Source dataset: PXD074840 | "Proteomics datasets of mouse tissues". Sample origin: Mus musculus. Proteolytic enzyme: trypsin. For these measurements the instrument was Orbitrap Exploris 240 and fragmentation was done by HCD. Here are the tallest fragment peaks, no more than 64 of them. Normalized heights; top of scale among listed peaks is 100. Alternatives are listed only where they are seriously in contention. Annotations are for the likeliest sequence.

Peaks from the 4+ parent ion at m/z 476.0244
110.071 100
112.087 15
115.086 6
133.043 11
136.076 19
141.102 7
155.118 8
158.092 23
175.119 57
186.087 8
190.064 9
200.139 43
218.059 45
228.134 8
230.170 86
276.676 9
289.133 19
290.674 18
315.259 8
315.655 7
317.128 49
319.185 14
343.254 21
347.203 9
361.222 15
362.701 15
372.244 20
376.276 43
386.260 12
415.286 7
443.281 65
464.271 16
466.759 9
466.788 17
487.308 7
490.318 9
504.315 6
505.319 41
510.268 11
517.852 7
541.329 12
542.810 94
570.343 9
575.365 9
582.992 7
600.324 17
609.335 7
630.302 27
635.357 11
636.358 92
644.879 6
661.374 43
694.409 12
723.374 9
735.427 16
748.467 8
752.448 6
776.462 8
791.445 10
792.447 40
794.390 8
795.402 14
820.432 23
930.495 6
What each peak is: y1 +R = 175.119 | y3 +AT = 347.203 | y4 +Y = 510.268 | y5 +V = 609.335 | y6 +N = 723.374 | y7 +P = 820.432 | y10++ +GSK(+229.16) = 661.374 | b2 +(+229.16)-AA = 372.244 | b3 +A = 443.281 | b4++ +H = 290.674 | b5++ +G = 319.185 | b6++ +S = 362.701 | b7++ +K(+229.16) = 541.329 | b7+++ = 361.222 | y1-NH3 = 158.092 | a3 = 415.286 | immonium H = 110.071 | immonium R-NH3 = 112.087 | immonium Y = 136.076 | intact tag = 230.170
Peptide call: (+229.16)-AAAHGSK(+229.16)PNVYATR
Chance of being right: 99%
Other possibilities: none close
Chemical formula: C78[13C]8H139N23[15N]2O23
Precursor error: +0.0 ppm
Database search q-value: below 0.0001
From protein: Protein-glutamine gamma-glutamyltransferase K (Tgm1, Q9JLF6)
Location: 559-572
Organism: Mus musculus
Residues the ladder does not order: A1-A2, A12-T13